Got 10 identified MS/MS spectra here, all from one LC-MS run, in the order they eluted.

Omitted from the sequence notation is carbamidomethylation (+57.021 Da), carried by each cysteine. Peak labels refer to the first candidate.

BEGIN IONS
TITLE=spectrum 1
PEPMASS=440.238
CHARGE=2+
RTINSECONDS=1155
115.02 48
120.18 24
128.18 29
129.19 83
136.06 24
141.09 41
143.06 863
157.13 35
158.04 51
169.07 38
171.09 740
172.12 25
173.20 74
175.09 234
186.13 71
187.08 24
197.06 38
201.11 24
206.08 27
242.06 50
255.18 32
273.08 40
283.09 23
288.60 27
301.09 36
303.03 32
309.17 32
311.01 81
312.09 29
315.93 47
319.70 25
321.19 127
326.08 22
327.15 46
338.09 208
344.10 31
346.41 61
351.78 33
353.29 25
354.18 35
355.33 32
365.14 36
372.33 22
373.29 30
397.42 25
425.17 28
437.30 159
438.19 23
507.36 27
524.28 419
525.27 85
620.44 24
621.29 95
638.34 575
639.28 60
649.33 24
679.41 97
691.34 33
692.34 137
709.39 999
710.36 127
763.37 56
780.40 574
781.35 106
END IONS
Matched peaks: 136.06 = imm. Y | 143.06 = a2 | 157.13 = y1-18 | 171.09 = b2 | 175.09 = y1 | 242.06 = b3 | 321.19 = y2-17 | 338.09 = y2 | 425.17 = b5-18 | 437.30 = y3 | 438.19 = y3 isotope | 524.28 = y4 | 621.29 = y5-17 | 638.34 = y5 | 639.28 = y5 isotope | 691.34 = y6-18 | 692.34 = y6-17 | 709.39 = y6 | 710.36 = y6 isotope | 763.37 = y7-17 | 780.40 = y7 | 781.35 = y7 isotope
Best hit: VAANSVYR
Conf.: near certain
Monoisotopic mass: 878.4610 Da; Intensity explained: 77%; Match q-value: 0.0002; Residues whose order the peaks leave open: none

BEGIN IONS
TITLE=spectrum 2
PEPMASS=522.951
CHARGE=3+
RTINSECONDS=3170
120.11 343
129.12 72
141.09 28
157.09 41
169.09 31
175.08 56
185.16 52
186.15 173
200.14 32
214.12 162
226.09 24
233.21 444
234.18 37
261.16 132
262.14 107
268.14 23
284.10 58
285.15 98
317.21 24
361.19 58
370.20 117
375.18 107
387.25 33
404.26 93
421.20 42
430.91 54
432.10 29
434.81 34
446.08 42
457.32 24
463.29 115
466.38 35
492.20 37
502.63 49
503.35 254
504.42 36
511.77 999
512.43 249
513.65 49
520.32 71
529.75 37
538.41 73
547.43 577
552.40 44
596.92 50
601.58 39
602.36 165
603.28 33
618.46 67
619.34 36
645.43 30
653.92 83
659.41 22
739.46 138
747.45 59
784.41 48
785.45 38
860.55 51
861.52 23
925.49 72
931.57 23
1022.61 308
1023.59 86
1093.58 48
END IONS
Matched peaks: 120.11 = imm. F | 157.09 = y1-18 | 175.08 = y1 | 233.21 = a2 | 261.16 = b2 | 317.21 = y3 | 370.20 = y7(2+) | 375.18 = b3 | 387.25 = y4-17 | 404.26 = y4 | 434.81 = y8(2+) | 457.32 = b4-17 | 463.29 = y9(2+) | 503.35 = y5 | 504.42 = y5 isotope | 511.77 = y10(2+) | 547.43 = y11(2+) | 596.92 = y12(2+) | 602.36 = y6 | 603.28 = y6 isotope | 653.92 = y13(2+) | 739.46 = y7 | 925.49 = y9 | 1022.61 = y10 | 1023.59 = y10 isotope | 1093.58 = y11
Best hit: LFNVAPGEHVVSAAR
Conf.: near certain
Monoisotopic mass: 1565.8314 Da; Intensity explained: 67%; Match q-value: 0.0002; Residues whose order the peaks leave open: L1-F2

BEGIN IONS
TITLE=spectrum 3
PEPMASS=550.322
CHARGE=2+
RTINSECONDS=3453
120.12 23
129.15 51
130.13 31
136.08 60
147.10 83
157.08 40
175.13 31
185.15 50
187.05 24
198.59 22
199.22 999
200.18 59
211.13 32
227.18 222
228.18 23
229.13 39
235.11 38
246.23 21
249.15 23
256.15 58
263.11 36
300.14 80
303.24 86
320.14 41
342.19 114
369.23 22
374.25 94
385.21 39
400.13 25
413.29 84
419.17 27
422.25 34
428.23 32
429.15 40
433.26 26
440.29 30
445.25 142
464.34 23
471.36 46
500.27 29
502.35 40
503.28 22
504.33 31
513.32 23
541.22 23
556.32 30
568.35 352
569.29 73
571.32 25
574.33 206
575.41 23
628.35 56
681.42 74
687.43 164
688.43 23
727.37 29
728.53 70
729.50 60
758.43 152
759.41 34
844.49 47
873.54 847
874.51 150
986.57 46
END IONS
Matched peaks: 129.15 = y1-18 | 147.10 = y1 | 199.22 = a2 | 227.18 = b2 | 229.13 = y2-17 | 246.23 = y2 | 303.24 = y3 | 342.19 = b3 | 374.25 = y4 | 385.21 = a4 | 413.29 = b4 | 445.25 = y5 | 556.32 = y6-18 | 574.33 = y6 | 575.41 = y6 isotope | 687.43 = y7 | 688.43 = y7 isotope | 758.43 = y8 | 759.41 = y8 isotope | 873.54 = y9 | 874.51 = y9 isotope | 986.57 = y10
Best hit: LIDAIEAAGVK
Conf.: near certain
Monoisotopic mass: 1098.6285 Da; Intensity explained: 65%; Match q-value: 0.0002; Residues whose order the peaks leave open: none

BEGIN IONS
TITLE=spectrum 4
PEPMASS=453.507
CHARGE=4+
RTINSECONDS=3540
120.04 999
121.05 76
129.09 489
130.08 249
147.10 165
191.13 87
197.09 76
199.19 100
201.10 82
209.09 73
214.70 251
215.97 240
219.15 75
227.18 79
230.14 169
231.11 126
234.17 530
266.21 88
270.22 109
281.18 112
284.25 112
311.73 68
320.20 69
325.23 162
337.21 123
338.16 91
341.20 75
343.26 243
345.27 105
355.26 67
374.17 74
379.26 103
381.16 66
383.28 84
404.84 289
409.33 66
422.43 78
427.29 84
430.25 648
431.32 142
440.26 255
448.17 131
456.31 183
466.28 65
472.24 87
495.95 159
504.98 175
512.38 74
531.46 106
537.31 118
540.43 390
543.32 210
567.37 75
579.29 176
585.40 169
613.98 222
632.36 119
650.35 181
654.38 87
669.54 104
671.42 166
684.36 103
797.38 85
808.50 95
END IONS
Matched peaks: 120.04 = imm. F | 129.09 = y1-18 | 147.10 = y1 | 230.14 = b2 | 234.17 = y2 | 325.23 = b3-18 | 343.26 = b3 | 404.84 = y7(2+) | 430.25 = y4 | 431.32 = y4 isotope | 440.26 = y8(2+) | 456.31 = b4 | 504.98 = y9(2+) | 540.43 = y10(2+) | 543.32 = y5 | 567.37 = b5-18 | 585.40 = b5 | 613.98 = y11(2+) | 654.38 = y6-17 | 671.42 = y6 | 808.50 = y7
Best hit: TKLIEFAEAHQIPVSK
Conf.: near certain
Monoisotopic mass: 1809.9989 Da; Intensity explained: 56%; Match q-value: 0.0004; Residues whose order the peaks leave open: T1-K2, P13-V14

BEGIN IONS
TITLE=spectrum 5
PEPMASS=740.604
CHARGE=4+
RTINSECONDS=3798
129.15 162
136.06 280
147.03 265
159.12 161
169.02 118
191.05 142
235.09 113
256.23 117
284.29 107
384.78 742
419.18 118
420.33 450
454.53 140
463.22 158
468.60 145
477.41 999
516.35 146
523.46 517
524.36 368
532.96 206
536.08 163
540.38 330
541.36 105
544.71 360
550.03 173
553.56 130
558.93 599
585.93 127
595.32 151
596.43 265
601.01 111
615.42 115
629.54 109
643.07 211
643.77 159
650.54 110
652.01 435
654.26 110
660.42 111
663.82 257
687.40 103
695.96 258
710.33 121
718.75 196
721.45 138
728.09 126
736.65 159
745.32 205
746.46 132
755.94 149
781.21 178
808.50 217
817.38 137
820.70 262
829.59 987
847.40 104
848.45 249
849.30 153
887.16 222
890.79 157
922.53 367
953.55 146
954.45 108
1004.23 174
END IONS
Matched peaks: 136.06 = imm. Y | 147.03 = y1 | 256.23 = b2 | 384.78 = b6(2+) | 420.33 = b7(2+) | 477.41 = b8(2+) | 540.38 = b4 | 541.36 = b4 isotope | 553.56 = y14(3+) | 558.93 = b9(2+) | 652.01 = b11(2+) | 721.45 = y6 | 745.32 = y12(2+) | 781.21 = y13(2+) | 817.38 = b14(2+) | 829.59 = y14(2+) | 887.16 = y15(2+) | 922.53 = y16(2+) | 953.55 = b8 | 954.45 = b8 isotope | 1004.23 = y17(2+)
Best hit: VRFHLDANYADPAYSFQNETTRTDK
Conf.: near certain
Monoisotopic mass: 2958.3896 Da; Intensity explained: 49%; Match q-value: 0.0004; Residues whose order the peaks leave open: V1-R2, F3-H4, L5-D6, S15-E19, T20-D24

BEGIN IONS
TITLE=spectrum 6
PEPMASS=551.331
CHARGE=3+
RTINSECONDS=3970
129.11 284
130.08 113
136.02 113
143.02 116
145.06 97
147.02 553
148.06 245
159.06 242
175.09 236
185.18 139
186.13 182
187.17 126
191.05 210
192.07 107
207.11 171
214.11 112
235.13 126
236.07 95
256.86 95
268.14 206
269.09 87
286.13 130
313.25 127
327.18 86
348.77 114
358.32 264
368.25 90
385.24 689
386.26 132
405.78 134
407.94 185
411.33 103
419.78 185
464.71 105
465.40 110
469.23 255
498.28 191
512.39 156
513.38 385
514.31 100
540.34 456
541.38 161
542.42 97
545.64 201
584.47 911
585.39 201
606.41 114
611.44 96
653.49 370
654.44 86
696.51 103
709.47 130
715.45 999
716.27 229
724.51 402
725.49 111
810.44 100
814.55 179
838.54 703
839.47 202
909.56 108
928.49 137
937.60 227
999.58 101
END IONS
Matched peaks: 175.09 = y1 | 186.13 = a2 | 214.11 = b2 | 327.18 = b3 or b6(2+) | 358.32 = y6(2+) | 368.25 = y3-17 | 385.24 = y3 | 386.26 = y3 isotope | 407.94 = y7(2+) | 419.78 = b8(2+) | 464.71 = y8(2+) | 469.23 = b9(2+) | 512.39 = a5 | 513.38 = y4 | 514.31 = y4 isotope | 540.34 = b5 | 541.38 = b5 isotope | 545.64 = precursor-18(3+) | 584.47 = y5 | 585.39 = y5 isotope | 606.41 = y11(2+) | 653.49 = b6 | 654.44 = b6 isotope | 715.45 = y6 | 716.27 = y6 isotope | 724.51 = b7 | 725.49 = b7 isotope | 814.55 = y7 | 838.54 = b8 | 839.47 = b8 isotope | 928.49 = y8 | 937.60 = b9 | 999.58 = y9
Best hit: GRLNVLANVMAKPLR
Conf.: near certain
Monoisotopic mass: 1650.9716 Da; Intensity explained: 66%; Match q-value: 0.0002; Residues whose order the peaks leave open: G1-R2, L3-N4, P13-L14

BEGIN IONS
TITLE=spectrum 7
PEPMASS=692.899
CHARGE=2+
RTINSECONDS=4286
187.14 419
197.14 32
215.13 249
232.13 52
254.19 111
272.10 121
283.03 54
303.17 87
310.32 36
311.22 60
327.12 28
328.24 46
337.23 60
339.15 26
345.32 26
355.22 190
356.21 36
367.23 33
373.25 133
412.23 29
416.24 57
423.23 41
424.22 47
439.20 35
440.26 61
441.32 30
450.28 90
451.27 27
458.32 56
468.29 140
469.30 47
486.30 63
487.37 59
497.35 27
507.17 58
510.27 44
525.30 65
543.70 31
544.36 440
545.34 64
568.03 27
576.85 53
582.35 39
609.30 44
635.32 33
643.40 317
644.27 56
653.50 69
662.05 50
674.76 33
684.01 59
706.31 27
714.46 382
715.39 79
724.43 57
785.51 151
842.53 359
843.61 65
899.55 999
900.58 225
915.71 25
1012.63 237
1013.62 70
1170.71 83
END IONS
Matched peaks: 187.14 = a2 | 197.14 = b2-18 | 215.13 = b2 | 232.13 = y2 | 254.19 = b3-18 | 272.10 = b3 | 303.17 = y3 | 345.32 = a4 | 355.22 = b4-18 | 373.25 = b4 | 416.24 = y4 | 450.28 = y11(2+) | 458.32 = a5 | 468.29 = b5-18 | 486.30 = b5 | 487.37 = y5 | 525.30 = b6-18 | 544.36 = y6 | 545.34 = y6 isotope | 582.35 = b7-18 | 643.40 = y7 | 644.27 = y7 isotope | 684.01 = precursor-18(2+) | 714.46 = y8 | 715.39 = y8 isotope | 724.43 = b9-18 | 785.51 = y9 | 842.53 = y10 | 843.61 = y10 isotope | 899.55 = y11 | 900.58 = y11 isotope | 1012.63 = y12 | 1013.62 = y12 isotope | 1170.71 = y14
Best hit: TLGTLGGAAVGALAGR
Conf.: near certain
Monoisotopic mass: 1383.7834 Da; Intensity explained: 82%; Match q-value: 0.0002; Residues whose order the peaks leave open: T1-L2, G15-R16

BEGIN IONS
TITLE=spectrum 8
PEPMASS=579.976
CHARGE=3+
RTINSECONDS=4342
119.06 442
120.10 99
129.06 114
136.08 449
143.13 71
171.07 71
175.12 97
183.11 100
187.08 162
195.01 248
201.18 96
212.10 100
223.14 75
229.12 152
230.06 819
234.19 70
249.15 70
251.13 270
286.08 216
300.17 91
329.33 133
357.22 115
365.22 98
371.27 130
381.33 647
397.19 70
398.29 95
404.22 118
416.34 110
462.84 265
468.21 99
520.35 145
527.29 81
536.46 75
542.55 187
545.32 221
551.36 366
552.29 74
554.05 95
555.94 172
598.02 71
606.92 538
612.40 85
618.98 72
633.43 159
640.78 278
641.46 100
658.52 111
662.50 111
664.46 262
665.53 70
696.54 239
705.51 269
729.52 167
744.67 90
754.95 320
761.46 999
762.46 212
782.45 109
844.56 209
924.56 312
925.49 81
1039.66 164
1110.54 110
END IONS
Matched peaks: 120.10 = imm. F | 136.08 = imm. Y | 212.10 = b2-18 | 230.06 = b2 | 329.33 = b3 | 381.33 = y6(2+) | 404.22 = y3 | 462.84 = y7(2+) | 520.35 = y8(2+) | 551.36 = y4 | 552.29 = y4 isotope | 555.94 = y9(2+) | 612.40 = y10(2+) | 640.78 = y11(2+) | 664.46 = y5 | 665.53 = y5 isotope | 696.54 = y12-18(2+) | 705.51 = y12(2+) | 754.95 = y13(2+) | 761.46 = y6 | 762.46 = y6 isotope | 924.56 = y7 | 925.49 = y7 isotope | 1039.66 = y8 | 1110.54 = y9
Best hit: TQVEGLADYPLFTRK
Conf.: near certain
Monoisotopic mass: 1736.9097 Da; Intensity explained: 55%; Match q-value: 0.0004; Residues whose order the peaks leave open: T1-Q2, T13-K15

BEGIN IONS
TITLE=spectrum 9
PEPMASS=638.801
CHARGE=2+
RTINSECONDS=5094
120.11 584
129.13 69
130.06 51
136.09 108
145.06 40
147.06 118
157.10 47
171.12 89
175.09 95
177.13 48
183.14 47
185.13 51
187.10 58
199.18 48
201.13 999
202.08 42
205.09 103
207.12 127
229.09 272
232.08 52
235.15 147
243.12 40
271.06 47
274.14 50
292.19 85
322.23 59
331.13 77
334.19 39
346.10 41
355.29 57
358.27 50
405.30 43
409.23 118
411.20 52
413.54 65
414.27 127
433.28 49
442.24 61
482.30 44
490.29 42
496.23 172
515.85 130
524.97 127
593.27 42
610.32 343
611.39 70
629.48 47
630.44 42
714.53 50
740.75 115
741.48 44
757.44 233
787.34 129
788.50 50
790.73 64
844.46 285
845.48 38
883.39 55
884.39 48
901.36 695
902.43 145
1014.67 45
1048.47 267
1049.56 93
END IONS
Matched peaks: 120.11 = imm. F | 157.10 = y1-18 | 175.09 = y1 | 201.13 = a2 | 229.09 = b2 | 322.23 = y2 | 358.27 = b3-18 | 405.30 = a4 | 409.23 = y3 | 433.28 = b4 | 496.23 = y4 | 515.85 = y9-18(2+) | 524.97 = y9(2+) | 593.27 = y5-17 | 610.32 = y5 | 611.39 = y5 isotope | 757.44 = y6 | 844.46 = y7 | 845.48 = y7 isotope | 883.39 = y8-18 | 901.36 = y8 | 902.43 = y8 isotope | 1048.47 = y9 | 1049.56 = y9 isotope
Best hit: DIFGSFNSSFR
Conf.: near certain
Monoisotopic mass: 1275.5884 Da; Intensity explained: 65%; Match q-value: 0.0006; Residues whose order the peaks leave open: D1-I2

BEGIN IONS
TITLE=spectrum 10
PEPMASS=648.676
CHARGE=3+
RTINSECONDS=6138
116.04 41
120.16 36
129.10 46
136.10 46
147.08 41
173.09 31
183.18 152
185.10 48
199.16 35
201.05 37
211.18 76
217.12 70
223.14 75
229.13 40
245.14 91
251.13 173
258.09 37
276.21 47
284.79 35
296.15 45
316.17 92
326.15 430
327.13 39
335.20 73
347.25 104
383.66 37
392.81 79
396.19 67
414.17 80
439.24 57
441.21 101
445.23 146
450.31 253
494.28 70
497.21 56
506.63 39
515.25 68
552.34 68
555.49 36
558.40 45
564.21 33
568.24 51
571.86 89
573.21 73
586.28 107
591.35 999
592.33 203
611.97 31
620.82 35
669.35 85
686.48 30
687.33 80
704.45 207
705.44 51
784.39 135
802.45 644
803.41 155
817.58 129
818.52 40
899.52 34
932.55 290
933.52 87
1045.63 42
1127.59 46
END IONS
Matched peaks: 120.16 = imm. F | 129.10 = y1-18 | 136.10 = imm. Y | 147.08 = y1 | 223.14 = a2 | 251.13 = b2 | 276.21 = y2 | 296.15 = y5(2+) | 347.25 = y3 | 396.19 = b3-18 | 414.17 = b3 | 441.21 = b8-18(2+) | 450.31 = b8(2+) | 494.28 = y4 | 515.25 = b4 | 564.21 = b10(2+) | 568.24 = b5-18 | 571.86 = y10(2+) | 586.28 = b5 | 591.35 = y5 | 592.33 = y5 isotope | 669.35 = b6-18 | 686.48 = y6-18 | 687.33 = b6 | 704.45 = y6 | 705.44 = y6 isotope | 784.39 = b7-18 | 802.45 = b7 | 803.41 = b7 isotope | 817.58 = y7 | 818.52 = y7 isotope | 932.55 = y8 | 933.52 = y8 isotope | 1045.63 = y9 | 1127.59 = b10
Best hit: HLYTATDPLDLIPFAEK
Conf.: near certain
Monoisotopic mass: 1943.0040 Da; Intensity explained: 70%; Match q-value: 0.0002; Residues whose order the peaks leave open: H1-L2

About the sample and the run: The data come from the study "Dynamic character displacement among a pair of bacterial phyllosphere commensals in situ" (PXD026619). The study's record names Rhizobium sp. Leaf68 and Sphingomonas sp. Leaf257. Two leaf commensal bacteria, Sphingomonas Leaf257 and Rhizobium Leaf68, were recovered from Arabidopsis phyllosphere after mono- or co-colonization and their proteomes compared. Growth on agar served as a reference to in planta conditions. The aim was to test whether co-occurrence shifts proteome allocation. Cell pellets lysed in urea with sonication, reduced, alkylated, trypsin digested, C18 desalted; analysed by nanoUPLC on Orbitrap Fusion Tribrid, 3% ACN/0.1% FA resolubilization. Proteolytic enzyme: trypsin. Data were collected with HCD fragmentation on Orbitrap Fusion. MS2 resolution: low (0.5 m/z tolerance).